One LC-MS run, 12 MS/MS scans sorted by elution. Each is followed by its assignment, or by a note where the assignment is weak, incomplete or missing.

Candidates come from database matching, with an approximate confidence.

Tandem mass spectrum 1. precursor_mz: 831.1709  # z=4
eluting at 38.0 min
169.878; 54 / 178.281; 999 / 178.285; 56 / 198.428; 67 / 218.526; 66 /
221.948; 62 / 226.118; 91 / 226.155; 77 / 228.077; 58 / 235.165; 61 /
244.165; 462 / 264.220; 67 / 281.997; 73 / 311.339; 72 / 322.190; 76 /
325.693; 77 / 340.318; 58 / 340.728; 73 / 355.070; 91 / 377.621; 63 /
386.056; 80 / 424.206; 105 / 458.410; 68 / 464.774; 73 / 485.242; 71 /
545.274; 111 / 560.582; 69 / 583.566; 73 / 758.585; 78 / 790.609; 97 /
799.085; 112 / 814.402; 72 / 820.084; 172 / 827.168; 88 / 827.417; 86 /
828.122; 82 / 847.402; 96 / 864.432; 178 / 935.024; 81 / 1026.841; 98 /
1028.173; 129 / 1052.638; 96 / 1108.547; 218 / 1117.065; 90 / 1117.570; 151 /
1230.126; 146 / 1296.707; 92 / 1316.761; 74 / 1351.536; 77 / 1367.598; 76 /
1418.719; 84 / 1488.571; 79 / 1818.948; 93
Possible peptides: unassigned
Precursor neutral mass: 3320.654 Da

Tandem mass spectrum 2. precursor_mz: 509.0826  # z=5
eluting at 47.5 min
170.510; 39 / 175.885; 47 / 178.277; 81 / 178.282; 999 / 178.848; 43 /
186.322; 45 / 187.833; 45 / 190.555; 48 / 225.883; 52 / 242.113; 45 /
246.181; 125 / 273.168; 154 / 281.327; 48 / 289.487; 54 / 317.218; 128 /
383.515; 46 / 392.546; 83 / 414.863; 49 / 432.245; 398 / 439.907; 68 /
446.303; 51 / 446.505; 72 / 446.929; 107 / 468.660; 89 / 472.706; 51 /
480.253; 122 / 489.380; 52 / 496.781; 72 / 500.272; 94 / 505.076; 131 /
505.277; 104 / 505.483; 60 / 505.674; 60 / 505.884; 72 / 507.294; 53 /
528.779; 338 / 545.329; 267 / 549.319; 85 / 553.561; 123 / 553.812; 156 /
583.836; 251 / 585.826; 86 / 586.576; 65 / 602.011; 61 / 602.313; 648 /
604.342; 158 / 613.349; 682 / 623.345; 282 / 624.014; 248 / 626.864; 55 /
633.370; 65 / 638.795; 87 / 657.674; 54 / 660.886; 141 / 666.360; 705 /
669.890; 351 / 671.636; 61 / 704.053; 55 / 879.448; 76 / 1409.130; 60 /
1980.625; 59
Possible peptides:
1) KLVGEM(+15.99)REPFLQRPLGELDAVK | 0.99
Modifications: oxidation on M6
Calculated monoisotopic mass: 2540.3785 Da
Precursor neutral mass: 2540.377 Da
Fragment assignments:
170.510; 39 unassigned / 175.885; 47 unassigned / 178.277; 81 unassigned / 178.282; 999 unassigned / 178.848; 43 unassigned /
186.322; 45 unassigned / 187.833; 45 unassigned / 190.555; 48 unassigned / 225.883; 52 unassigned / 242.113; 45 unassigned /
246.181; 125 y(2) / 273.168; 154 y(5) 2+ / 281.327; 48 unassigned / 289.487; 54 unassigned / 317.218; 128 y(3) /
383.515; 46 unassigned / 392.546; 83 unassigned / 414.863; 49 unassigned / 432.245; 398 y(4) / 439.907; 68 unassigned /
446.303; 51 unassigned / 446.505; 72 unassigned / 446.929; 107 y(12) 3+ / 468.660; 89 unassigned / 472.706; 51 unassigned /
480.253; 122 b(8) 2+ / 489.380; 52 unassigned / 496.781; 72 unassigned / 500.272; 94 unassigned / 505.076; 131 unassigned /
505.277; 104 unassigned / 505.483; 60 parent-H2O 5+ / 505.674; 60 parent-NH3 5+ / 505.884; 72 unassigned / 507.294; 53 unassigned /
528.779; 338 b(9) 2+ / 545.329; 267 y(5) / 549.319; 85 y(10) 2+ / 553.561; 123 unassigned / 553.812; 156 unassigned /
583.836; 251 unassigned / 585.826; 86 unassigned / 586.576; 65 unassigned / 602.011; 61 unassigned / 602.313; 648 b(10) 2+ /
604.342; 158 b(15) 3+ / 613.349; 682 y(11) 2+ / 623.345; 282 b(16) 3+ / 624.014; 248 unassigned / 626.864; 55 unassigned /
633.370; 65 unassigned / 638.795; 87 unassigned / 657.674; 54 unassigned / 660.886; 141 y(12)-H2O 2+ / 666.360; 705 b(17) 3+ /
669.890; 351 y(12) 2+ / 671.636; 61 unassigned / 704.053; 55 b(18) 3+ / 879.448; 76 unassigned / 1409.130; 60 unassigned /
1980.625; 59 unassigned

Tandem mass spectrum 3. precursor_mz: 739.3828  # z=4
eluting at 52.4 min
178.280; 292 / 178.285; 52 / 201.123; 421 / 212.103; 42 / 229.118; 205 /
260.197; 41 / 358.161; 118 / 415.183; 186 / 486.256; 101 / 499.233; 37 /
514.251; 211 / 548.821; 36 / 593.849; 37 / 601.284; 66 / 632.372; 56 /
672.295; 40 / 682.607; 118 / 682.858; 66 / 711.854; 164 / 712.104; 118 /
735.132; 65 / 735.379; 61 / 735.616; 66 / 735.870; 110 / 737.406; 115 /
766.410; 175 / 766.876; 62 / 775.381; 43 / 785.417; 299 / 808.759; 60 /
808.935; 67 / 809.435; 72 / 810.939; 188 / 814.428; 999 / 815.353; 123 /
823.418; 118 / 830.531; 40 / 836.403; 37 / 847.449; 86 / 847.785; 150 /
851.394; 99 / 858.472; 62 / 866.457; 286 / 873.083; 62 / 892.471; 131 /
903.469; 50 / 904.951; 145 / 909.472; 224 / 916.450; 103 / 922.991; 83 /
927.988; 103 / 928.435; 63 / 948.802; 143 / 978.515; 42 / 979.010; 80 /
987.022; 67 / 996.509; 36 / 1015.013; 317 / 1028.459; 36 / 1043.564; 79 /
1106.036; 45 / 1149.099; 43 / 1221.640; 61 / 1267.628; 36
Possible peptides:
1) DLEGVSGPNLQEVGGKYDEHKIESIIK | 0.99
Modifications: none
Calculated monoisotopic mass: 2953.5033 Da
Precursor neutral mass: 2953.502 Da
Fragment assignments:
178.280; 292 unassigned / 178.285; 52 unassigned / 201.123; 421 a(2) / 212.103; 42 int(PN) / 229.118; 205 b(2) /
260.197; 41 y(2) / 358.161; 118 b(3) / 415.183; 186 b(4) / 486.256; 101 a(5) / 499.233; 37 unassigned /
514.251; 211 b(5) / 548.821; 36 y(9) 2+ / 593.849; 37 unassigned / 601.284; 66 b(6) / 632.372; 56 unassigned /
672.295; 40 unassigned / 682.607; 118 unassigned / 682.858; 66 unassigned / 711.854; 164 unassigned / 712.104; 118 unassigned /
735.132; 65 parent-NH3 4+ / 735.379; 61 parent-NH3 4+ M+1 / 735.616; 66 unassigned / 735.870; 110 unassigned / 737.406; 115 unassigned /
766.410; 175 y(20) 3+ / 766.876; 62 unassigned / 775.381; 43 unassigned / 785.417; 299 y(21) 3+ / 808.759; 60 unassigned /
808.935; 67 y(14) 2+ / 809.435; 72 y(14) 2+ M+1 / 810.939; 188 unassigned / 814.428; 999 y(22) 3+ / 815.353; 123 unassigned /
823.418; 118 unassigned / 830.531; 40 y(7) / 836.403; 37 unassigned / 847.449; 86 y(23) 3+ / 847.785; 150 y(23) 3+ M+1 /
851.394; 99 b(9)-H2O / 858.472; 62 y(15) 2+ / 866.457; 286 y(24) 3+ / 873.083; 62 unassigned / 892.471; 131 unassigned /
903.469; 50 unassigned / 904.951; 145 unassigned / 909.472; 224 y(25) 3+ / 916.450; 103 unassigned / 922.991; 83 y(16) 2+ /
927.988; 103 unassigned / 928.435; 63 unassigned / 948.802; 143 unassigned / 978.515; 42 y(17)-NH3 2+ / 979.010; 80 y(17)-NH3 2+ M+1 /
987.022; 67 y(17) 2+ / 996.509; 36 unassigned / 1015.013; 317 unassigned / 1028.459; 36 unassigned / 1043.564; 79 y(18) 2+ /
1106.036; 45 unassigned / 1149.099; 43 unassigned / 1221.640; 61 unassigned / 1267.628; 36 unassigned

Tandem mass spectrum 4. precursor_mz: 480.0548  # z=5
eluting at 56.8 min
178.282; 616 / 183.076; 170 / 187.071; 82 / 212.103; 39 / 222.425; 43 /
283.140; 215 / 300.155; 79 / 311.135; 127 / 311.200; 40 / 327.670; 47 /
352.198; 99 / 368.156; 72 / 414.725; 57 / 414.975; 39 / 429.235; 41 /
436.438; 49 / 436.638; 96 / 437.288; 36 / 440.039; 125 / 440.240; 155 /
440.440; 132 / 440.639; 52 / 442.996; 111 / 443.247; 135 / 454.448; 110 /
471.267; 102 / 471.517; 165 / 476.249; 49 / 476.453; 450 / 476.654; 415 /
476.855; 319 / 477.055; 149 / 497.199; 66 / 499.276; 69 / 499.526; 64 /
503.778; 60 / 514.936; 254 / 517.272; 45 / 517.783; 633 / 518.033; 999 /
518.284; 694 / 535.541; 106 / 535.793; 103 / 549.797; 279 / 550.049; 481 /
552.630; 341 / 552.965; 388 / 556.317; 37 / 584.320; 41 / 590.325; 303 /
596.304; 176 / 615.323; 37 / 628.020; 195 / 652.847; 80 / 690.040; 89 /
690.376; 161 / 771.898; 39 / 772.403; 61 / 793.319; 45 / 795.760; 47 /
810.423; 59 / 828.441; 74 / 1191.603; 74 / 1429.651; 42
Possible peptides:
1) EAGAGELLLTHLPHFGVHDNLR | 0.90
Modifications: none
Calculated monoisotopic mass: 2395.2397 Da
Precursor neutral mass: 2395.238 Da
Fragment assignments:
178.282; 616 unassigned / 183.076; 170 b(2)-H2O / 187.071; 82 unassigned / 212.103; 39 unassigned / 222.425; 43 unassigned /
283.140; 215 unassigned / 300.155; 79 int(GEL) / 311.135; 127 b(4)-H2O / 311.200; 40 unassigned / 327.670; 47 y(5) 2+ /
352.198; 99 int(LTH) / 368.156; 72 b(5)-H2O / 414.725; 57 unassigned / 414.975; 39 unassigned / 429.235; 41 unassigned /
436.438; 49 unassigned / 436.638; 96 unassigned / 437.288; 36 unassigned / 440.039; 125 y(20) 5+ / 440.240; 155 y(20) 5+ M+1 /
440.440; 132 y(20) 5+ M+2 / 440.639; 52 y(20) 5+ M+3 / 442.996; 111 unassigned / 443.247; 135 unassigned / 454.448; 110 unassigned /
471.267; 102 unassigned / 471.517; 165 unassigned / 476.249; 49 unassigned / 476.453; 450 parent-H2O 5+ / 476.654; 415 parent-NH3 5+ /
476.855; 319 parent-NH3 5+ M+1 / 477.055; 149 parent-NH3 5+ M+2 / 497.199; 66 b(6)-H2O / 499.276; 69 unassigned / 499.526; 64 unassigned /
503.778; 60 unassigned / 514.936; 254 y(13) 3+ / 517.272; 45 y(4) / 517.783; 633 unassigned / 518.033; 999 unassigned /
518.284; 694 unassigned / 535.541; 106 unassigned / 535.793; 103 unassigned / 549.797; 279 unassigned / 550.049; 481 unassigned /
552.630; 341 y(14) 3+ / 552.965; 388 y(14) 3+ M+1 / 556.317; 37 unassigned / 584.320; 41 unassigned / 590.325; 303 y(15) 3+ /
596.304; 176 y(10) 2+ / 615.323; 37 unassigned / 628.020; 195 y(16) 3+ / 652.847; 80 y(11) 2+ / 690.040; 89 y(18) 3+ /
690.376; 161 y(18) 3+ M+1 / 771.898; 39 y(13) 2+ / 772.403; 61 y(13) 2+ M+1 / 793.319; 45 unassigned / 795.760; 47 unassigned /
810.423; 59 y(7) / 828.441; 74 y(14) 2+ / 1191.603; 74 y(10) / 1429.651; 42 unassigned

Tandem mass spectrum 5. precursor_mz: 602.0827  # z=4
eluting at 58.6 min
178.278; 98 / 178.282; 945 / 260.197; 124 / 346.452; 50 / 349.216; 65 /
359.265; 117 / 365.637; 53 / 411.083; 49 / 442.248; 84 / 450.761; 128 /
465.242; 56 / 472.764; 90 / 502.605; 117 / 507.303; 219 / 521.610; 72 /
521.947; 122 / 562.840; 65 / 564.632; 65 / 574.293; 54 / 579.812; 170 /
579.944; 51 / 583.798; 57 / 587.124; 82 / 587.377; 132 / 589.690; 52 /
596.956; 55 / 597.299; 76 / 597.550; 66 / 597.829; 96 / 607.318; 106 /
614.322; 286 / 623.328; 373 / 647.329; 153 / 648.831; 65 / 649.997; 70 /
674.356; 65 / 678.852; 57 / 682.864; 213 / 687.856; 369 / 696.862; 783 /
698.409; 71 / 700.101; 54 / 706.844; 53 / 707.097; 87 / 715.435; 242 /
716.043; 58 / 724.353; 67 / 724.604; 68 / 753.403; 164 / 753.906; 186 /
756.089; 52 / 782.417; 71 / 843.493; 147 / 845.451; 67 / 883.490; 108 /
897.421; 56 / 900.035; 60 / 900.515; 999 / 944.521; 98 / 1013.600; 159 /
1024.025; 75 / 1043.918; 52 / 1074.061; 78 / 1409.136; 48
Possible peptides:
1) KGDKPTAFVVDSFIGQQEVVLK | 0.99
Modifications: none
Calculated monoisotopic mass: 2404.3002 Da
Precursor neutral mass: 2404.302 Da
Fragment assignments:
178.278; 98 unassigned / 178.282; 945 unassigned / 260.197; 124 y(2) / 346.452; 50 unassigned / 349.216; 65 y(6)-H2O 2+ /
359.265; 117 y(3) / 365.637; 53 unassigned / 411.083; 49 unassigned / 442.248; 84 y(8)-NH3 2+ / 450.761; 128 y(8) 2+ /
465.242; 56 unassigned / 472.764; 90 b(9) 2+ / 502.605; 117 b(14) 3+ / 507.303; 219 y(9) 2+ / 521.610; 72 b(15) 3+ /
521.947; 122 b(15) 3+ M+1 / 562.840; 65 unassigned / 564.632; 65 unassigned / 574.293; 54 unassigned / 579.812; 170 b(11) 2+ /
579.944; 51 unassigned / 583.798; 57 unassigned / 587.124; 82 unassigned / 587.377; 132 y(5) / 589.690; 52 unassigned /
596.956; 55 unassigned / 597.299; 76 unassigned / 597.550; 66 unassigned / 597.829; 96 parent-NH3 4+ / 607.318; 106 unassigned /
614.322; 286 b(12)-H2O 2+ / 623.328; 373 b(12) 2+ / 647.329; 153 unassigned / 648.831; 65 unassigned / 649.997; 70 b(18) 3+ /
674.356; 65 unassigned / 678.852; 57 unassigned / 682.864; 213 unassigned / 687.856; 369 b(13)-H2O 2+ / 696.862; 783 b(13) 2+ /
698.409; 71 y(6)-NH3 / 700.101; 54 unassigned / 706.844; 53 unassigned / 707.097; 87 unassigned / 715.435; 242 y(6) /
716.043; 58 b(20) 3+ / 724.353; 67 unassigned / 724.604; 68 unassigned / 753.403; 164 b(14) 2+ / 753.906; 186 b(14) 2+ M+1 /
756.089; 52 unassigned / 782.417; 71 unassigned / 843.493; 147 y(7) / 845.451; 67 b(8) / 883.490; 108 y(8)-NH3 /
897.421; 56 unassigned / 900.035; 60 unassigned / 900.515; 999 y(8) / 944.521; 98 b(9) / 1013.600; 159 y(9) /
1024.025; 75 b(19) 2+ / 1043.918; 52 unassigned / 1074.061; 78 unassigned / 1409.136; 48 unassigned

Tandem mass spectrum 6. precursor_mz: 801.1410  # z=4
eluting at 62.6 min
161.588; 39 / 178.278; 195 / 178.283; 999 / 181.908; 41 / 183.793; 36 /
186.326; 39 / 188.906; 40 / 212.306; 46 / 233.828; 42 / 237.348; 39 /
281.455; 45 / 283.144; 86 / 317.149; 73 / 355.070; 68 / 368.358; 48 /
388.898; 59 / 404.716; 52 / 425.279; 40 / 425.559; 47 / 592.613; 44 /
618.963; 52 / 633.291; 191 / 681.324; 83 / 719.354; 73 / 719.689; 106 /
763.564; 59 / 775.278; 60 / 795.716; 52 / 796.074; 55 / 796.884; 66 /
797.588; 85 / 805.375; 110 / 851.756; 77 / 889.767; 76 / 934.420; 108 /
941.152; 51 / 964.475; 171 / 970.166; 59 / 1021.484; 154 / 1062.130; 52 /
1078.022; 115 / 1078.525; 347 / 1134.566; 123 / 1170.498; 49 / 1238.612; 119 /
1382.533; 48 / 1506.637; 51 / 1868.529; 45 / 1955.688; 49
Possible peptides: unidentified
Precursor neutral mass: 3200.535 Da

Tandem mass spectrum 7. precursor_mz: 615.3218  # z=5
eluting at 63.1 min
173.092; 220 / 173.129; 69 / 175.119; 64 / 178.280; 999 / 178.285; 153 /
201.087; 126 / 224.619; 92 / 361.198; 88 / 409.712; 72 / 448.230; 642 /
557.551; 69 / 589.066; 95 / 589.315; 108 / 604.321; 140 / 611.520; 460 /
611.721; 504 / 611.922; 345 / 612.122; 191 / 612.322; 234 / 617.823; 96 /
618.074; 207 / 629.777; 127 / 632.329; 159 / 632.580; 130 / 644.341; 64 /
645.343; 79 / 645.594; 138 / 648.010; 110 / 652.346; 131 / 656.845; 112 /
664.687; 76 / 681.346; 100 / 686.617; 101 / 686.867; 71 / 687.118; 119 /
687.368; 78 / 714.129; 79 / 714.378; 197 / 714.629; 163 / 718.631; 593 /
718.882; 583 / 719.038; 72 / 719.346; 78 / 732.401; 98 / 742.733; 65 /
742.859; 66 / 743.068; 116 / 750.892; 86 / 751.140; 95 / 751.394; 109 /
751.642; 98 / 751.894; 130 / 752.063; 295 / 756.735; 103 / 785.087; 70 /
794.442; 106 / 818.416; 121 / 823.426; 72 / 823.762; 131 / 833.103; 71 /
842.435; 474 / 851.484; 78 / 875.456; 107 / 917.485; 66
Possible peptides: unknown
Precursor neutral mass: 3071.573 Da
Part of the spectrum fits: AEQYRTEAGDHLLIAVHHLVVDGVSWR, charge 5, m/z 615.12; its peaks: 175.119 y(1), 201.087 b(2), 361.198 y(2), 448.230 y(3), 604.321 y(5), 719.346 y(6), 818.416 y(7), 917.485 y(8)

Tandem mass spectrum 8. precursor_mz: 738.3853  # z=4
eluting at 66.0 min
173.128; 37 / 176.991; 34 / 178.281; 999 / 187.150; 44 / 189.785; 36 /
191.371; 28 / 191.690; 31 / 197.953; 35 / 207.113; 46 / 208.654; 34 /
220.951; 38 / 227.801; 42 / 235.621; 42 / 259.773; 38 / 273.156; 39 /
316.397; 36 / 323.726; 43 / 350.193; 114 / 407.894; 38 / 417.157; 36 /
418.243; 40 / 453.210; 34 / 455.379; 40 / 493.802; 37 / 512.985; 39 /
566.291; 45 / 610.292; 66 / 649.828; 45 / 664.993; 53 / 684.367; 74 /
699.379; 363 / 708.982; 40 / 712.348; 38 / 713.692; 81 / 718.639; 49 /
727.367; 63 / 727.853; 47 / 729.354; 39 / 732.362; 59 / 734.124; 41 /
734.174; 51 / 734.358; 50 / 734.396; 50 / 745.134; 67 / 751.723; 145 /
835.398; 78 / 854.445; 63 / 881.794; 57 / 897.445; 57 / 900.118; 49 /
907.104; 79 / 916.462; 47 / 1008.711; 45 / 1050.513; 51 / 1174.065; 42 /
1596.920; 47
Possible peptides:
1) TDHVLFIAAGAFHM(+15.99)AKPSDLIPELQGR | 0.50
2) another sequence or form | 0.50
Precursor neutral mass: 2949.512 Da
Fragment assignments:
173.128; 37 unassigned / 176.991; 34 unassigned / 178.281; 999 unassigned / 187.150; 44 unassigned / 189.785; 36 unassigned /
191.371; 28 unassigned / 191.690; 31 unassigned / 197.953; 35 unassigned / 207.113; 46 unassigned / 208.654; 34 unassigned /
220.951; 38 unassigned / 227.801; 42 unassigned / 235.621; 42 unassigned / 259.773; 38 unassigned / 273.156; 39 unassigned /
316.397; 36 unassigned / 323.726; 43 unassigned / 350.193; 114 y(6) 2+ / 407.894; 38 unassigned / 417.157; 36 unassigned /
418.243; 40 unassigned / 453.210; 34 b(4) / 455.379; 40 unassigned / 493.802; 37 unassigned / 512.985; 39 unassigned /
566.291; 45 b(5) / 610.292; 66 unassigned / 649.828; 45 unassigned / 664.993; 53 unassigned / 684.367; 74 y(25) 4+ /
699.379; 363 y(6) / 708.982; 40 unassigned / 712.348; 38 unassigned / 713.692; 81 b(20) 3+ / 718.639; 49 unassigned /
727.367; 63 unassigned / 727.853; 47 unassigned / 729.354; 39 unassigned / 732.362; 59 unassigned / 734.124; 41 parent-NH3 4+ /
734.174; 51 unassigned / 734.358; 50 unassigned / 734.396; 50 unassigned / 745.134; 67 unassigned / 751.723; 145 unassigned /
835.398; 78 unassigned / 854.445; 63 y(15) 2+ / 881.794; 57 unassigned / 897.445; 57 unassigned / 900.118; 49 unassigned /
907.104; 79 unassigned / 916.462; 47 unassigned / 1008.711; 45 unassigned / 1050.513; 51 unassigned / 1174.065; 42 unassigned /
1596.920; 47 unassigned

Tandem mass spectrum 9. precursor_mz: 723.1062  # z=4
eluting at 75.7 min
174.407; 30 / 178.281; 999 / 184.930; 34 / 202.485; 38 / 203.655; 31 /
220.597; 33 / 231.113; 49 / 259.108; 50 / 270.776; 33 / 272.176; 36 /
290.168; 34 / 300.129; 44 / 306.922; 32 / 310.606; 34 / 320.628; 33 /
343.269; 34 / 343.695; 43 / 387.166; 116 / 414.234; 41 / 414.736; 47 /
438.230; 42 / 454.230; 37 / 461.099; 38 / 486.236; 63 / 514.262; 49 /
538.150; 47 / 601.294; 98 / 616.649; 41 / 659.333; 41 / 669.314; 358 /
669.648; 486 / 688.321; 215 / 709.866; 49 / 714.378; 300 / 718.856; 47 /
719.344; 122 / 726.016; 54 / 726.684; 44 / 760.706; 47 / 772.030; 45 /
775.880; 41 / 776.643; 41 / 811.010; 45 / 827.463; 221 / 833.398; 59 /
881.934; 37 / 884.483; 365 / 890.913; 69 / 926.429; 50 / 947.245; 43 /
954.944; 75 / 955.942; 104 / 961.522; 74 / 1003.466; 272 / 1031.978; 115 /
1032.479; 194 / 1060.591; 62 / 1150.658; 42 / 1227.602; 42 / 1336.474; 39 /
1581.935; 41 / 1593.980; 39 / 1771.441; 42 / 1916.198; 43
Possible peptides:
1) ERVESILGPGADDIWISTFHSMC[+71.0371]VR | 0.90
Precursor neutral mass: 2888.396 Da
Fragment assignments:
174.407; 30 unassigned / 178.281; 999 unassigned / 184.930; 34 unassigned / 202.485; 38 unassigned / 203.655; 31 unassigned /
220.597; 33 unassigned / 231.113; 49 unassigned / 259.108; 50 unassigned / 270.776; 33 unassigned / 272.176; 36 unassigned /
290.168; 34 unassigned / 300.129; 44 unassigned / 306.922; 32 unassigned / 310.606; 34 unassigned / 320.628; 33 unassigned /
343.269; 34 unassigned / 343.695; 43 unassigned / 387.166; 116 unassigned / 414.234; 41 b(7) 2+ / 414.736; 47 unassigned /
438.230; 42 unassigned / 454.230; 37 unassigned / 461.099; 38 unassigned / 486.236; 63 unassigned / 514.262; 49 b(4) /
538.150; 47 unassigned / 601.294; 98 b(5) / 616.649; 41 unassigned / 659.333; 41 unassigned / 669.314; 358 y(17) 3+ /
669.648; 486 y(17) 3+ M+1 / 688.321; 215 y(18) 3+ / 709.866; 49 unassigned / 714.378; 300 b(6) / 718.856; 47 parent-NH3 4+ /
719.344; 122 y(11) 2+ / 726.016; 54 y(19) 3+ / 726.684; 44 unassigned / 760.706; 47 unassigned / 772.030; 45 unassigned /
775.880; 41 y(12) 2+ / 776.643; 41 unassigned / 811.010; 45 unassigned / 827.463; 221 b(7) / 833.398; 59 y(13) 2+ /
881.934; 37 unassigned / 884.483; 365 b(8) / 890.913; 69 y(14) 2+ / 926.429; 50 y(15) 2+ / 947.245; 43 unassigned /
954.944; 75 y(16) 2+ / 955.942; 104 unassigned / 961.522; 74 unassigned / 1003.466; 272 y(17) 2+ / 1031.978; 115 y(18) 2+ /
1032.479; 194 y(18) 2+ M+1 / 1060.591; 62 unassigned / 1150.658; 42 unassigned / 1227.602; 42 unassigned / 1336.474; 39 unassigned /
1581.935; 41 unassigned / 1593.980; 39 unassigned / 1771.441; 42 unassigned / 1916.198; 43 unassigned

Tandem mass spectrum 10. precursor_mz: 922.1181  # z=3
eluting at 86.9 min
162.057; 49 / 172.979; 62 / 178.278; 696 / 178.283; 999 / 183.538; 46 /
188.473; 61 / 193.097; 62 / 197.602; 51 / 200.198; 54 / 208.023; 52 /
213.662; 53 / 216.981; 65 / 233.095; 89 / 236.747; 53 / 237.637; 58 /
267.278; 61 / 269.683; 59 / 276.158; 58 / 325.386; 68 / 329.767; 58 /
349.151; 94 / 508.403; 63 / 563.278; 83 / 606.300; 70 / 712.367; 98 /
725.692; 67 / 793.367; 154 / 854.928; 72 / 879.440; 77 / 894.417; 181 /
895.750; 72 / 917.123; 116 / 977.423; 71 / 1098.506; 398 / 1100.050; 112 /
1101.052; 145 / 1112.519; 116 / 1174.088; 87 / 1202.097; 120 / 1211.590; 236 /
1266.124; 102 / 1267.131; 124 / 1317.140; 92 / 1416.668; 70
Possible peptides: not identified
Precursor neutral mass: 2763.332 Da

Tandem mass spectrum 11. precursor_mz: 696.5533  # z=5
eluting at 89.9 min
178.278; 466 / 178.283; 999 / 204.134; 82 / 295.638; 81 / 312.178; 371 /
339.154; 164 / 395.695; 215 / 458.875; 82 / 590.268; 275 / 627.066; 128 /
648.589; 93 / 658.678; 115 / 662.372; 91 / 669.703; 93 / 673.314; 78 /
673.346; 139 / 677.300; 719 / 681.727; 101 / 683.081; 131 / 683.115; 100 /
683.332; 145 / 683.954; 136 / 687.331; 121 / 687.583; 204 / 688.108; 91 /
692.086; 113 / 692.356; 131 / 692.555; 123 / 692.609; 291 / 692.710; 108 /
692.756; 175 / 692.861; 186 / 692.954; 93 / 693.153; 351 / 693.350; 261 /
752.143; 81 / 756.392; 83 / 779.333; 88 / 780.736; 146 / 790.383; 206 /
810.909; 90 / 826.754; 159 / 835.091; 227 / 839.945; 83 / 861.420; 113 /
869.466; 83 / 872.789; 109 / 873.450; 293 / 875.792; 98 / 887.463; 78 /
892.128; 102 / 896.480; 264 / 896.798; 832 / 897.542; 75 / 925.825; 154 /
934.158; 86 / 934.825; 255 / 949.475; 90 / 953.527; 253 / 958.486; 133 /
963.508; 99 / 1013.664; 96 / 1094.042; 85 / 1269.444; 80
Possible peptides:
1) IQLRPVAIDEERFENRPMM(+15.99)YIALSYDHR | 0.35
2) IQLRPVAIDEERFENRPM(+15.99)MYIALSYDHR | 0.25
3) another sequence or form | 0.40
Precursor neutral mass: 3477.730 Da
Fragment assignments (best match):
178.278; 466 unassigned / 178.283; 999 unassigned / 204.134; 82 unassigned / 295.638; 81 y(4) 2+ / 312.178; 371 y(2) /
339.154; 164 y(5) 2+ / 395.695; 215 y(6) 2+ / 458.875; 82 unassigned / 590.268; 275 y(4) / 627.066; 128 unassigned /
648.589; 93 unassigned / 658.678; 115 unassigned / 662.372; 91 unassigned / 669.703; 93 unassigned / 673.314; 78 unassigned /
673.346; 139 unassigned / 677.300; 719 y(5) / 681.727; 101 unassigned / 683.081; 131 unassigned / 683.115; 100 unassigned /
683.332; 145 unassigned / 683.954; 136 unassigned / 687.331; 121 unassigned / 687.583; 204 unassigned / 688.108; 91 unassigned /
692.086; 113 unassigned / 692.356; 131 unassigned / 692.555; 123 unassigned / 692.609; 291 unassigned / 692.710; 108 unassigned /
692.756; 175 unassigned / 692.861; 186 unassigned / 692.954; 93 parent-H2O 5+ / 693.153; 351 parent-NH3 5+ / 693.350; 261 parent-NH3 5+ M+1 /
752.143; 81 unassigned / 756.392; 83 unassigned / 779.333; 88 unassigned / 780.736; 146 unassigned / 790.383; 206 y(6) /
810.909; 90 unassigned / 826.754; 159 unassigned / 835.091; 227 unassigned / 839.945; 83 b(14)-H2O 2+ / 861.420; 113 y(7) /
869.466; 83 unassigned / 872.789; 109 unassigned / 873.450; 293 b(21) 3+ / 875.792; 98 unassigned / 887.463; 78 unassigned /
892.128; 102 unassigned / 896.480; 264 unassigned / 896.798; 832 unassigned / 897.542; 75 unassigned / 925.825; 154 unassigned /
934.158; 86 unassigned / 934.825; 255 b(23) 3+ / 949.475; 90 unassigned / 953.527; 253 unassigned / 958.486; 133 unassigned /
963.508; 99 unassigned / 1013.664; 96 unassigned / 1094.042; 85 unassigned / 1269.444; 80 unassigned

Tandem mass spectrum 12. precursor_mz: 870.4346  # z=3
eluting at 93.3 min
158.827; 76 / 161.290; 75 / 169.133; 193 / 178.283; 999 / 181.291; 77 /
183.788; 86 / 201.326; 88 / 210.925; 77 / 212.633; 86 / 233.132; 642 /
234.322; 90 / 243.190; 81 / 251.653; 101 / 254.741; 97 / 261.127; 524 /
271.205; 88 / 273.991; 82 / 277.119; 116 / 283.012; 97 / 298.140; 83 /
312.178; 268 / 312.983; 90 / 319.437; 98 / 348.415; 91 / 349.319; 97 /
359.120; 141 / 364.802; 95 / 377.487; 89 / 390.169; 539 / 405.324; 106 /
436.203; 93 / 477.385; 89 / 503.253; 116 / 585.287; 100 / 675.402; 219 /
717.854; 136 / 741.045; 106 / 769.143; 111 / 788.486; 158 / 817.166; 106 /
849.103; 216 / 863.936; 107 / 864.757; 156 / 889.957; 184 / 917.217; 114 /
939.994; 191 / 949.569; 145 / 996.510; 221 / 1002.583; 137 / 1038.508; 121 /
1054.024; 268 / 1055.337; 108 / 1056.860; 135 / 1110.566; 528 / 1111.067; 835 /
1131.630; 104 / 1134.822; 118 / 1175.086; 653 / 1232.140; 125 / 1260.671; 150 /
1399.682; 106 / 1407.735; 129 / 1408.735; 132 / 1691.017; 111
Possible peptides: not identified
Precursor neutral mass: 2608.282 Da

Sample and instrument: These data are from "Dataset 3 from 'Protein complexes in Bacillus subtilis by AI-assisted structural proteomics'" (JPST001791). This sample is of Bacillus subtilis subsp. subtilis str. 168 origin. In-cell crosslinking mass spectrometry with the cleavable crosslinker DSSO was used to map protein-protein interactions in Bacillus subtilis. For this dataset the soluble proteome of crosslinked cells was separated by protein size exclusion chromatography into pools, each digested, with crosslinked peptides enriched and fractionated by cation exchange and peptide size exclusion chromatography before LC-MS; results were used to validate AlphaFold-Multimer models. Enzymatic digestion was performed using trypsin. Spectra from Orbitrap Fusion Lumos.